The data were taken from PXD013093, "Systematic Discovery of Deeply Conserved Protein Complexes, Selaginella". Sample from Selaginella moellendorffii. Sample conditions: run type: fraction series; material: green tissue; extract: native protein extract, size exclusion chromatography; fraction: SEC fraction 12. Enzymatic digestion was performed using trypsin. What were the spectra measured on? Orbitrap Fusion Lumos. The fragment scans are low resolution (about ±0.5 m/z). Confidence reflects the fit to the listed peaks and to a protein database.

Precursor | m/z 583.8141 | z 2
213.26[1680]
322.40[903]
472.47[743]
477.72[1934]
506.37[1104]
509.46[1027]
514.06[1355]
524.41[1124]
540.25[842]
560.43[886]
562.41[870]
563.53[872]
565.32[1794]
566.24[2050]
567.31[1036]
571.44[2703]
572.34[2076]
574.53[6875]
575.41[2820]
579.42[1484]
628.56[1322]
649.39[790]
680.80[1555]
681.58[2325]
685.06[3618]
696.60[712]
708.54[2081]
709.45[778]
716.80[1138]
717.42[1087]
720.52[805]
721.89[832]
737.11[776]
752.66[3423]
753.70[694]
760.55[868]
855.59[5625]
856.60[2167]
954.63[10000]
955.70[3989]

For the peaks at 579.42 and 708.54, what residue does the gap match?
The two peaks differ by 129.12; this matches glutamate (E), residue mass 129.04.

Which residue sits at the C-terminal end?
Arginine, R.

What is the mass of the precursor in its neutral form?
1165.614 Da, i.e. (m/z − 1.00728) × 2.

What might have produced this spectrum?
IVVFEGAFER
Posterior probability: 99%

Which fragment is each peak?
b2 at 213.26; y5-NH3 at 562.41; prec-H2O^2+ at 574.53; y5 at 579.42; y6 at 708.54; y6 M+1 at 709.45; y7 at 855.59; y7 M+1 at 856.60; y8 at 954.63; y8 M+1 at 955.70

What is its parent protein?
Vesicle tethering protein Uso1/P115-like head domain-containing protein (SELMODRAFT_437327, D8QQ72), residues 239 to 248 (not unique: other genes encoding it, 1).